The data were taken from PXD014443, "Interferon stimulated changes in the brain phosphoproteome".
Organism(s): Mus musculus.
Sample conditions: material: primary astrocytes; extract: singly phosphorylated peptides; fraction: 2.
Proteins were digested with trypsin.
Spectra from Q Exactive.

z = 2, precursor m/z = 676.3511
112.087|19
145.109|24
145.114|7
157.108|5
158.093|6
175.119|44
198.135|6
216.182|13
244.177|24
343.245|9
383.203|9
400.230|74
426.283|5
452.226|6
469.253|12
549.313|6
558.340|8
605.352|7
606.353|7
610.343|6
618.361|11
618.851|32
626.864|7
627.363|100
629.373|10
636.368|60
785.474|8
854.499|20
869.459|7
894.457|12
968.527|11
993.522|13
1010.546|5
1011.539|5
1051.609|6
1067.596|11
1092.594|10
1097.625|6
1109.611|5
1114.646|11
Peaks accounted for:
175.119,y1
400.230,y4
244.177,b1
343.245,b2
558.340,b4
629.373,b5
785.474,b6
157.108,y1-H2O
158.093,y1-NH3
383.203,y4-NH3
469.253,y5-H3PO4
1010.546,y10-H3PO4
426.283,b3-H2O
854.499,b7-H3PO4
216.182,a1
627.363,parent-H3PO4(2+)
112.087,immonium R-NH3
145.109,whole tag
Likeliest peptide: [+144.1021]-VVTNARS[+79.9663]PGAR, probability 99%
Modifications: an iTRAQ 4-plex tag on the N-terminus and phosphorylation on S7
Elemental formula: C50[13C]3H95N19[15N]O19P
Calculated mass: 1350.6891 Da
Mass error: -1.1 ppm
Share of listed intensity explained: 61%
Neutral mass: 1350.688 Da
Residues whose order the peaks leave open: T3-N4, P8-A10